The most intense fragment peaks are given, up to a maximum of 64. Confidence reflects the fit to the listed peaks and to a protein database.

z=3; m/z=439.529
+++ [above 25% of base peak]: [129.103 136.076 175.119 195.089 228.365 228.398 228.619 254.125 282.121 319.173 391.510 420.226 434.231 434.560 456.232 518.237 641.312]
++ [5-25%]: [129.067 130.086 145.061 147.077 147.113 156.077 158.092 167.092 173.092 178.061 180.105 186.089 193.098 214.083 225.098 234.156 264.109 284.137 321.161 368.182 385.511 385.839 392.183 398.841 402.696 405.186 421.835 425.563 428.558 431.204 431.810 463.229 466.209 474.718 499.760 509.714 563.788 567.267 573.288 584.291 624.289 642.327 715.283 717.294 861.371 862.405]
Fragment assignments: 175.119 y1 +R | 319.173 y3 +GS | 456.232 y4 +H | 228.619 y4²⁺ | 584.291 y5 +Q | 641.312 y6 +G | 321.161 y6²⁺ | 402.696 y7²⁺ +Y | 431.204 y8²⁺ +G | 474.718 y9²⁺ +S | 518.237 y10²⁺ +S | 391.510 y11³⁺ +H | 145.061 b2 +SG | 282.121 b3 +H | 158.092 y1-NH3 | 567.267 y5-NH3 | 284.137 y5-NH3²⁺ | 624.289 y6-NH3 | 466.209 y9-NH3²⁺ | 264.109 b3-H2O | 715.283 b8-H2O | 254.125 a3 | 167.092 internal-GH-CO | 186.089 internal-GQ | 195.089 internal-GH | 225.098 internal-HS | 136.076 immonium Y
Rank 1: SGHSSGYGQHGSR - near certain
Modifications: none | Source protein: Hornerin (HRNR, Q86YZ3) | Neutral mass: 1315.565 Da

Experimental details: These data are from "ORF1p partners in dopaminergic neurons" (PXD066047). The study's record names Homo sapiens and Mus musculus. Sample conditions: material: differentiated dopaminergic neurons. Digested with trypsin. Fragmentation was carried out by HCD, with Orbitrap Exploris 480 as the instrument.